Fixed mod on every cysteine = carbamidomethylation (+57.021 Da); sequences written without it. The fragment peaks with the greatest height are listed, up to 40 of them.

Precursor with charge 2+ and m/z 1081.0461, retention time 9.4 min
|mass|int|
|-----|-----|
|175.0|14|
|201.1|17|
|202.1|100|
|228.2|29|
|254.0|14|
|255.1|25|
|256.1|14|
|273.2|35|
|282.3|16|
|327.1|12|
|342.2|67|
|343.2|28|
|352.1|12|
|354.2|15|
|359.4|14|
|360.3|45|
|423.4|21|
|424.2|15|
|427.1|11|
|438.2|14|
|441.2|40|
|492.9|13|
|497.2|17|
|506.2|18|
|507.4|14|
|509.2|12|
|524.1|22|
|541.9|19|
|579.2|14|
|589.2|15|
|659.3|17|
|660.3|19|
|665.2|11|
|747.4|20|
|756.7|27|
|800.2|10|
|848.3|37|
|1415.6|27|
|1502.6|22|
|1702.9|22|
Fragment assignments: 175.0 (y1 +R), 589.2 (y6), 660.3 (y7 +A), 747.4 (y8 +S), 848.3 (y9 +T), 1415.6 (y15), 1502.6 (y16 +S), 1702.9 (y18 +TV), 202.1 (b2 +NS), 273.2 (b3 +A), 659.3 (b7), 255.1 (b3-18), 441.2 (b5-18), 342.2 (b4-18 or y3-18), 360.3 (y3 or b4)
Possible sequences:
  NSASVTVSPASAIQTSAGATANR (prob. 95%)
Modifications: none | Chemical formula: C87H149N29O35 | Error: +0.3 ppm | Share of listed intensity explained: 55% | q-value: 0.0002 | Measured neutral mass: 2160.078 Da

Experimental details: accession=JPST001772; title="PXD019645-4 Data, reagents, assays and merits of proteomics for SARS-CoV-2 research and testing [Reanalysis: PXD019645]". The proteins had been digested by trypsin. Instrument used: Orbitrap Fusion Lumos. MS2 resolution: low (0.5 m/z tolerance).